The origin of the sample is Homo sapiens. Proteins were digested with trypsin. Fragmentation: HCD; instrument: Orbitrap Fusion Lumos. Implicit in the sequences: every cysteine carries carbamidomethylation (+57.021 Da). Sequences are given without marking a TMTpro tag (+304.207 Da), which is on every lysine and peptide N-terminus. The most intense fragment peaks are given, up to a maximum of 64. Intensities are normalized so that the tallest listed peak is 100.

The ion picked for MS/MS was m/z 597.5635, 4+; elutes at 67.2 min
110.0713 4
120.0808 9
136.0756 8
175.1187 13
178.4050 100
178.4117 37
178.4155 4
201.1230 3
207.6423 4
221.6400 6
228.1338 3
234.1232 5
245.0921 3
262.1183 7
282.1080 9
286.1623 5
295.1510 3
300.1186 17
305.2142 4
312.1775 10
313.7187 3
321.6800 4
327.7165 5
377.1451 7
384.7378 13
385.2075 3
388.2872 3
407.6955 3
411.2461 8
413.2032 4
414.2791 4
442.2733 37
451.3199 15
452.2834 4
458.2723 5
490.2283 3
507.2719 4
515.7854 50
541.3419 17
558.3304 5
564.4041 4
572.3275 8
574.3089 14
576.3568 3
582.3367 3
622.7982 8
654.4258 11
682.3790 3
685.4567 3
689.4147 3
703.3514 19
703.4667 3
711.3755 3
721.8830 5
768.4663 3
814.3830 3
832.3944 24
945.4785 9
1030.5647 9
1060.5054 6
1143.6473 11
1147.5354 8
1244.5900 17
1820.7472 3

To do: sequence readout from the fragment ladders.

The neutral mass of the precursor (m/z 597.5635, 4+) is 2386.225 Da.

y series (read from the C-terminus; start 19.018, water plus a proton):
y1 175.1187: +156.1009 = R
y2 312.1775: +137.0588 = H
y3 411.2461: +99.0686 = V
y4 574.3089: +163.0628 = Y
y5 703.3514: +129.0425 = E
y6 832.3944: +129.0430 = E
y7 945.4785: +113.0841 = L/I
y8 1060.5054: +115.0269 = D
y9 1147.5354: +87.0300 = S
y10 1244.5900: +97.0546 = P
Gap from the last y ion to MH+: 1142.64 = an unresolved gap

The b series is read from the N-terminus and starts from a proton (1.007):
b1 442.2733: +441.2660 = H with the terminal +304.21
b2 541.3419: +99.0686 = V
b3 654.4258: +113.0839 = L/I
b4 768.4663: +114.0405 = N
b6 1030.5647: +262.0984 = a gap that may be D + F, or M + M (this step gives no order)
b7 1143.6473: +113.0826 = L/I

So far the sequence reads HVLN{262.0984}LPSDLEEYVHR, with masses in place of the unread parts. Each L may be isoleucine.

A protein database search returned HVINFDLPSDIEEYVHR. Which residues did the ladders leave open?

262.0984 = FD (calculated 262.095)
The whole peptide comes to 2386.224 Da, against 2386.225 measured.

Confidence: 99%
What each peak is: y1 175.1187; y2 312.1775; y3 411.2461; y4 574.3089; y5 703.3514; y6 832.3944; y7 945.4785; y8 1060.5054; y9 1147.5354; y10 1244.5900; y10++ 622.7982; b1 442.2733; b1++ 221.6400; b2 541.3419; b3 654.4258; b3++ 327.7165; b4 768.4663; b4++ 384.7378; b5++ 458.2723; b6 1030.5647; b6++ 515.7854; b7 1143.6473; b7++ 572.3275; b10++ 721.8830; y2-NH3 295.1510; y6-H2O 814.3830; y6-H2O++ 407.6955; b6-NH3++ 507.2719; a1 414.2791; int IN 228.1338; int NF-CO 234.1232; int NF 262.1183; int PSD-H2O 282.1080; int PSD 300.1186; int NFD 377.1451; int DLPS 413.2032; int INFD 490.2283; immonium H 110.0713; immonium F 120.0808; immonium Y 136.0756; intact tag 305.2142